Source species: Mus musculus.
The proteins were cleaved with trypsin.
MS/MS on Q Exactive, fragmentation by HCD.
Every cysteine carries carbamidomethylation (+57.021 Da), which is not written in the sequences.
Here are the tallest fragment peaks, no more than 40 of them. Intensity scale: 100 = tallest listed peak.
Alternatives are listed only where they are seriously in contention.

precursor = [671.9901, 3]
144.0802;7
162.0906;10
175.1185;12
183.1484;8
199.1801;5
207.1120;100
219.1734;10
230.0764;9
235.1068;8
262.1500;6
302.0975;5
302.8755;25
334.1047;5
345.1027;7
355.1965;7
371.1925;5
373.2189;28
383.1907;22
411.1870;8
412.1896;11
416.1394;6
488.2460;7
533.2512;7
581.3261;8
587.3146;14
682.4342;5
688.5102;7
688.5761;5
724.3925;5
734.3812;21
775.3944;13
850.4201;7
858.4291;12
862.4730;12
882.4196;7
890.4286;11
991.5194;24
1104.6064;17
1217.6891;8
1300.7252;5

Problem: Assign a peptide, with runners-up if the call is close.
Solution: SFNDDAM(+15.99)LIEKFVDTPR
Reliability: 99%

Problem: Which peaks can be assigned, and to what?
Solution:
175.1185  y(1)
373.2189  y(3)
488.2460  y(4)
587.3146  y(5)
734.3812  y(6)
862.4730  y(7)
991.5194  y(8)
1104.6064  y(9)
1217.6891  y(10)
890.4286  y(15)²⁺
235.1068  b(2)
1300.7252  y(11)-CH4SO
858.4291  y(15)-CH4SO²⁺
207.1120  a(2)
230.0764  int ND
302.0975  int DDA
334.1047  int DAM(+15.99)
345.1027  int NDD
416.1394  int NDDA

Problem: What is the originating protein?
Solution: Methylcrotonoyl-CoA carboxylase subunit alpha, mitochondrial (Mccc1, Q99MR8), residues 234 to 250.